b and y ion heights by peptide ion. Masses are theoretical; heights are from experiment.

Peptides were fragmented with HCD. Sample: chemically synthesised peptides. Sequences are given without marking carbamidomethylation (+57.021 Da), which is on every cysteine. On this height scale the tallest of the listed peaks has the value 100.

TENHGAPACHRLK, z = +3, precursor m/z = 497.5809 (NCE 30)
441.242, 100 = y7++; 505.272, 86 = y9++; 553.357, 28 = y4; 573.801, 79 = y10++; 610.258, 29 = b6
630.823, 39 = y11++; 713.388, 24 = y5

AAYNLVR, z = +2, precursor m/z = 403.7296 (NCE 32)
143.081, 25 = b2; 175.119, 30 = y1; 274.187, 17 = y2; 306.145, 1 = b3; 332.692, 2 = y5++
387.271, 32 = y3; 420.188, 1 = b4; 501.314, 88 = y4; 533.272, 1 = b5; 664.378, 100 = y5
735.415, 21 = y6

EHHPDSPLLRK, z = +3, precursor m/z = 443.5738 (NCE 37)
147.113, 12 = y1; 208.653, 2 = y3++; 265.195, 2 = y4++; 267.109, 62 = b2; 303.214, 13 = y2
308.627, 9 = b5++; 313.721, 43 = y5++; 352.143, 3 = b6++; 357.237, 10 = y6++; 400.670, 2 = b7++
404.168, 63 = b3; 416.298, 96 = y3; 463.277, 6 = y8++; 529.382, 98 = y4; 531.806, 4 = y9++
616.247, 2 = b5; 626.435, 100 = y5; 703.279, 7 = b6; 713.467, 60 = y6; 828.494, 29 = y7
925.547, 16 = y8

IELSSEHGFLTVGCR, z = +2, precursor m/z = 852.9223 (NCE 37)
175.119, 35 = y1; 243.134, 79 = b2; 392.171, 16 = y3; 523.764, 17 = y9++; 592.287, 23 = y5
705.371, 27 = y6; 852.440, 58 = y7; 853.405, 20 = b8; 909.461, 100 = y8; 1046.520, 49 = y9
1175.563, 17 = y10; 1262.595, 17 = y11; 1349.627, 52 = y12